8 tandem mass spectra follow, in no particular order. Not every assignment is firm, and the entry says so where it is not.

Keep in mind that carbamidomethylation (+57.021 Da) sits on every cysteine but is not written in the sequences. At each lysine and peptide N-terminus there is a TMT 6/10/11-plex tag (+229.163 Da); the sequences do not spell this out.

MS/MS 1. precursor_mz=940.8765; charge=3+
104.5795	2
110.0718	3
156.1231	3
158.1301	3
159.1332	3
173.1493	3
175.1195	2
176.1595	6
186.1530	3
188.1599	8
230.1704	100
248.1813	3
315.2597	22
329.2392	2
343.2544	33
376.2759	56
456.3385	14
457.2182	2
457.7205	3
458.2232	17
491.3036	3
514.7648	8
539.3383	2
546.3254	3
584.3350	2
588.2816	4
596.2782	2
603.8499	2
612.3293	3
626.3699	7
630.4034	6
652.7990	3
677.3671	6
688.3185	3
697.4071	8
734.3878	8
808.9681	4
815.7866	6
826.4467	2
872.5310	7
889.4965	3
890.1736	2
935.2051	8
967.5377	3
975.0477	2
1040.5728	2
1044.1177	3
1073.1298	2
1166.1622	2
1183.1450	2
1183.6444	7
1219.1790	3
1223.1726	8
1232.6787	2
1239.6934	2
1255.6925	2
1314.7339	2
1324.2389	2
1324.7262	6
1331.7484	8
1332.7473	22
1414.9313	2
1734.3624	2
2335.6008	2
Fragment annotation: whole tag = 230.1704; a1 = 315.2597; b1 = 343.2544; y1 = 376.2759; b2 = 456.3385; internal SIEQ = 458.2232; y2 = 491.3036; y6 2+ = 546.3254; b4 = 630.4034; y4 = 677.3671; y5 = 734.3878; b6 = 872.5310; prec-NH3 3+ = 935.2051; y11 2+ = 975.0477; b12 2+ = 1044.1177; y15 2+ = 1183.1450; b16 2+ = 1223.1726; y16 2+ = 1239.6934
Best match: IISSIEQKEENKGGEDK
Posterior probability: 0.99
Lower-ranked matches: none
Modifications: only the fixed ones; Bond coverage: 9 of 16; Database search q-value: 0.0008; Order not shown by the fragments: I5-E6, Q7-N11, G14-E15

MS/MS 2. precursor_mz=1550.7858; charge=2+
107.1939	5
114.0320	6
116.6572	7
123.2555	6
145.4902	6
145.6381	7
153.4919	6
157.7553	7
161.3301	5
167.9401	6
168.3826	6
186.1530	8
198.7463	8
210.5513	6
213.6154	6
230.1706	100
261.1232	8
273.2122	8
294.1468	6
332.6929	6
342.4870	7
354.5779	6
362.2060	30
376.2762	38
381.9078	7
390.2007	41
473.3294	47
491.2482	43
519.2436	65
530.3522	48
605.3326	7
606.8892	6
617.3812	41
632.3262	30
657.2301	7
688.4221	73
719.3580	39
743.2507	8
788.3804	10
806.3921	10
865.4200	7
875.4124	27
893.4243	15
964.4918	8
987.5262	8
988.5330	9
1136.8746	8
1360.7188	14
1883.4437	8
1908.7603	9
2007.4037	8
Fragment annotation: whole tag = 230.1706; internal PY = 261.1232; a1 = 362.2060; y1 = 376.2762; b1 = 390.2007; y2 = 473.3294; a2 = 491.2482; b2 = 519.2436; y3 = 530.3522; y4 = 617.3812; b3 = 632.3262; y5 = 688.4221; b4 = 719.3580; b5-H2O = 788.3804; b5 = 806.3921; b6-H2O = 875.4124; b6 = 893.4243; y8-CH4SO = 987.5262; y8-CH4SO isotope = 988.5330
Best match: CELSSSVQTDINLPYLTM[+15.9949]DASGPK
Posterior probability: 0.90
Lower-ranked matches: none
Modifications: oxidation on M18; Bond coverage: 11 of 23; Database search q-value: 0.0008; Order not shown by the fragments: V7-D19

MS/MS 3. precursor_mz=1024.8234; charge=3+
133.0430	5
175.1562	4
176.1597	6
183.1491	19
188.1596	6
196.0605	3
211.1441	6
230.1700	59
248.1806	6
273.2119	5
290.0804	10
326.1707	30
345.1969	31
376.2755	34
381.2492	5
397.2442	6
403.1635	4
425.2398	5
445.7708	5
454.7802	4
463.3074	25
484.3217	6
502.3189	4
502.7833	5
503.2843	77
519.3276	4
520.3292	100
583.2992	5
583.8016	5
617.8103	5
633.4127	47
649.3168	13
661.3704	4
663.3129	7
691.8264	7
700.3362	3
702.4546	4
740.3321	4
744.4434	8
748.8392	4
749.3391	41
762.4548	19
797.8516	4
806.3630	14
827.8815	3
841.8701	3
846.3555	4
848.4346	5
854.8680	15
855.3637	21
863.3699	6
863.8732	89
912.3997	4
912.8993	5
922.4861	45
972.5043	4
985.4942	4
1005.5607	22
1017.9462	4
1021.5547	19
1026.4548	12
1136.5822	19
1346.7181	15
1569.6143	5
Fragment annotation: immonium C(cam) = 133.0430; internal PI-CO = 183.1491; internal PI = 211.1441; whole tag = 230.1700; internal CE = 290.0804; internal DPI = 326.1707; b1 = 345.1969; y1 = 376.2755; internal CEI = 403.1635; internal PIDV = 425.2398; b4 2+ = 445.7708; y2 = 463.3074; y3-H2O = 502.3189; b5 2+ = 503.2843; y3 = 520.3292; b6 2+ = 583.2992; b6 2+ isotope = 583.8016; y4 = 633.4127; internal KSTD = 661.3704; b7 2+ = 663.3129; b8 2+ = 691.8264; b2 = 702.4546; b9-H2O 2+ = 740.3321; y5-H2O = 744.4434; b9 2+ = 749.3391; y5 = 762.4548; b10-NH3 2+ = 797.8516; b10 2+ = 806.3630; b11-H2O 2+ = 854.8680; b11-NH3 2+ = 855.3637; b11 2+ = 863.8732; b12 2+ = 912.3997; b12 2+ isotope = 912.8993; y6 = 922.4861; b5 = 1005.5607; b14-NH3 2+ = 1017.9462; y7 = 1021.5547; b14 2+ = 1026.4548; y8 = 1136.5822; y10 = 1346.7181
Best match: DKSTDCCGDNDPIDVCEIGSK
Posterior probability: 0.99
Lower-ranked matches: none
Modifications: only the fixed ones; Bond coverage: 19 of 20; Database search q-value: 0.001; Order not shown by the fragments: S3-T4

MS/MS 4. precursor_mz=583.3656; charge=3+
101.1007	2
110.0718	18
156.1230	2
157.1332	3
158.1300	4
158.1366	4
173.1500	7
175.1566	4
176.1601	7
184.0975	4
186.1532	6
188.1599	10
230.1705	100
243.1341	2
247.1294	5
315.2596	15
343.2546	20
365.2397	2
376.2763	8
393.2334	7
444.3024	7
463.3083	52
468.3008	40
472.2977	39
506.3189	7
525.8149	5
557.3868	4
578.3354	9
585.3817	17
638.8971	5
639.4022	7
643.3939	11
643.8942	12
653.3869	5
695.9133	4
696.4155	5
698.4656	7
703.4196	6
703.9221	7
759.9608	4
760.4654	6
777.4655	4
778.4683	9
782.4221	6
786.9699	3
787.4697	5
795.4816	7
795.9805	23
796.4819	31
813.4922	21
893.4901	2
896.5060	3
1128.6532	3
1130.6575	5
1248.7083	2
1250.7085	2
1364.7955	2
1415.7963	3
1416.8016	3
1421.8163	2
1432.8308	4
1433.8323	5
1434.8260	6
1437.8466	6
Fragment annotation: whole tag = 230.1705; internal EI = 243.1341; a1 = 315.2596; b1 = 343.2546; y1 = 376.2763; a2 = 444.3024; y2 = 463.3083; y4 2+ = 468.3008; b2 = 472.2977; y5 2+ = 525.8149; a3 = 557.3868; y3 = 578.3354; b3 = 585.3817; y7 2+ = 638.8971; y7 2+ isotope = 639.4022; b7 2+ = 643.3939; b7 2+ isotope = 643.8942; b4 = 698.4656; y8 2+ = 703.4196; y8 2+ isotope = 703.9221; b5-H2O = 795.4816; b5 = 813.4922
Best match: LEIIDKDSK
Posterior probability: 0.99
Lower-ranked matches: none
Modifications: only the fixed ones; Bond coverage: 8 of 8; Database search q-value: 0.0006; Order not shown by the fragments: none

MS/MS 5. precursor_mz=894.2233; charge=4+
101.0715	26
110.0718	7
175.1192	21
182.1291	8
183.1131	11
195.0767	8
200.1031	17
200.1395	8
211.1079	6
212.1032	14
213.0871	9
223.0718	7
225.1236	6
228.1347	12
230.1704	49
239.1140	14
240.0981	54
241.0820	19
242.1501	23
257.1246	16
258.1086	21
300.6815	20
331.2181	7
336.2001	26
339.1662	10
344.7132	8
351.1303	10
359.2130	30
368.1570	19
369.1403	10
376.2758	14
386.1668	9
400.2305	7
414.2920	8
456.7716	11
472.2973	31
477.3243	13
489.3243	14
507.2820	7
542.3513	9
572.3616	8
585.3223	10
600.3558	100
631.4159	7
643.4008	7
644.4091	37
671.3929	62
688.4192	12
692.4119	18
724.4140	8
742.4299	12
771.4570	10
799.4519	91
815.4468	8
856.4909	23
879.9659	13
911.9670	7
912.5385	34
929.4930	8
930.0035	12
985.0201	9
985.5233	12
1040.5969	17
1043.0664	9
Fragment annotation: immonium Q = 101.0715; y1 = 175.1192; internal QA = 200.1031; internal QV-CO = 200.1395; internal PD = 213.0871; internal QV = 228.1347; whole tag = 230.1704; internal QE-H2O = 240.0981; internal LQ = 242.1501; internal QQ = 257.1246; internal QE = 258.1086; a1 = 331.2181; b1 = 359.2130; internal QEQ-H2O = 368.1570; internal QEQ = 386.1668; b2 = 472.2973; internal SKP = 542.3513; a3 = 572.3616; b3 = 600.3558; a4 = 643.4008; y6 = 644.4091; b4 = 671.3929; y11-CH4SO 2+ = 692.4119; y11 2+ = 724.4140; a5 = 771.4570; b5 = 799.4519; y8 = 856.4909; y14-CH4SO 2+ = 879.9659; y14 2+ = 911.9670; b6 = 912.5385; b7 = 1040.5969
Best match: ELQAQLQEQQVQVEMDM[+15.9949]SKPDLTAALR
Posterior probability: 0.80
Lower-ranked matches: ELQAQLQEQQVQVEM[+15.9949]DMSKPDLTAALR (prob. 0.05)
Same sequence; the site is what is uncertain.

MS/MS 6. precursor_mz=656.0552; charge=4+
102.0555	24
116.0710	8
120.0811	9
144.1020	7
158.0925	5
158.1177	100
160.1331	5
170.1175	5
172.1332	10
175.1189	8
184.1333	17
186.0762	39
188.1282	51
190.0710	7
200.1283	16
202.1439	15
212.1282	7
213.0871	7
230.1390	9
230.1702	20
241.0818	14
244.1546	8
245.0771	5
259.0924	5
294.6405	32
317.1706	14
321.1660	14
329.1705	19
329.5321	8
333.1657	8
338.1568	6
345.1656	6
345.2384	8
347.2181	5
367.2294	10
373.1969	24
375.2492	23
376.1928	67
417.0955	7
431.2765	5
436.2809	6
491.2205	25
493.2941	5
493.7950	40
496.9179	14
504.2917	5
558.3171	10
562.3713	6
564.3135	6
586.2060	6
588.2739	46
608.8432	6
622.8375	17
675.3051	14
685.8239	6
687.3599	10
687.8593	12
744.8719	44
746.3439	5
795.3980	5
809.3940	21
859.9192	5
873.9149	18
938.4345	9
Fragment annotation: immonium E = 102.0555; immonium F = 120.0811; y1-NH3 = 158.0925; y1 = 175.1189; internal PD = 213.0871; whole tag = 230.1702; internal EE-H2O = 241.0818; internal DE = 245.0771; internal EE = 259.0924; y6 2+ = 294.6405; b4 3+ = 329.5321; y7 2+ = 338.1568; b1 = 367.2294; y4 = 376.1928; b3 2+ = 436.2809; y5 = 491.2205; b4 2+ = 493.7950; b8 3+ = 496.9179; b5 2+ = 558.3171; y6 = 588.2739; b6 2+ = 622.8375; y7 = 675.3051; b7 2+ = 687.3599; b7 2+ isotope = 687.8593; b8 2+ = 744.8719; y8 = 746.3439; b9 2+ = 809.3940; b10 2+ = 873.9149; b11 2+ = 938.4345
Best match: HFKDEEEDEEEASPDGSGR
Posterior probability: 0.99
Lower-ranked matches: none
Modifications: only the fixed ones; Bond coverage: 15 of 18; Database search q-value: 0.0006; Order not shown by the fragments: F2-K3, G16-G18

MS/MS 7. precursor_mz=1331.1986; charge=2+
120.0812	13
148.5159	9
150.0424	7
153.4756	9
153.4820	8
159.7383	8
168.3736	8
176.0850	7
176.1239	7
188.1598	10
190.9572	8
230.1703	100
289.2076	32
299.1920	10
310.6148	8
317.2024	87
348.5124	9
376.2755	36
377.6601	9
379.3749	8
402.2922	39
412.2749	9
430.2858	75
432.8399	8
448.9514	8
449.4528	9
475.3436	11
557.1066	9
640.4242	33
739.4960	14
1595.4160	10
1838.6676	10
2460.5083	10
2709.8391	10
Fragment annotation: immonium F = 120.0812; whole tag = 230.1703; a1 = 289.2076; b1 = 317.2024; y1 = 376.2755; a2 = 402.2922; b2-H2O = 412.2749; b2 = 430.2858; y2 = 475.3436; b4 = 640.4242; b5 = 739.4960
Best match: SLPIVFDDFVDM[+15.9949]EFGTGAVK
Posterior probability: 0.90
Lower-ranked matches: none
Modifications: oxidation on M12; Bond coverage: 6 of 19; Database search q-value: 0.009; Order not shown by the fragments: P3-I4, F6-A18

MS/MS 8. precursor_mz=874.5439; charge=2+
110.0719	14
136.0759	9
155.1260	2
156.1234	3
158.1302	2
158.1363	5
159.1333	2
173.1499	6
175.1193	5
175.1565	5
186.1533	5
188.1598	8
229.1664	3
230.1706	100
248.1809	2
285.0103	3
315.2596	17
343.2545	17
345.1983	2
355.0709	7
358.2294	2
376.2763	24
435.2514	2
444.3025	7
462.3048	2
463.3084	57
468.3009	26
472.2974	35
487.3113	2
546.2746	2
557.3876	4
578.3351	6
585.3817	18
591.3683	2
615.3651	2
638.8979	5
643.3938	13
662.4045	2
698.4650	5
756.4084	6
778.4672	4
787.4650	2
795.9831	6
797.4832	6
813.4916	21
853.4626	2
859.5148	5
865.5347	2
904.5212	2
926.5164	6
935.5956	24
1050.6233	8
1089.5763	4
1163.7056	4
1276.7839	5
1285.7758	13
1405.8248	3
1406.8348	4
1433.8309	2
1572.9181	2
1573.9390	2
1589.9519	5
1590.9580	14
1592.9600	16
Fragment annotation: whole tag = 230.1706; a1 = 315.2596; b1 = 343.2545; y1 = 376.2763; a2 = 444.3025; y2 = 463.3084; y4 2+ = 468.3009; b2 = 472.2974; a3 = 557.3876; y3 = 578.3351; b3 = 585.3817; y7 2+ = 638.8979; b7 2+ = 643.3938; b4 = 698.4650; b5 = 813.4916; prec-H2O 2+ = 865.5347; y4 = 935.5956; y5 = 1050.6233; y6 = 1163.7056; y7 = 1276.7839; b7 = 1285.7758; y8 = 1405.8248; y8 isotope = 1406.8348
Best match: LEIIDKDSK
Posterior probability: 0.99
Lower-ranked matches: none
Modifications: only the fixed ones; Bond coverage: 8 of 8; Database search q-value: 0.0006; Order not shown by the fragments: none

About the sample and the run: The sample was obtained from Mus musculus. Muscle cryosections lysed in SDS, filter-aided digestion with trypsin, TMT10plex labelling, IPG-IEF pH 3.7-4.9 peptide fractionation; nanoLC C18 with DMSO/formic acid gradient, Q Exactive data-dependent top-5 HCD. Protease for the digest: trypsin. The mass spectrometer used was Q Exactive, with HCD as the fragmentation method.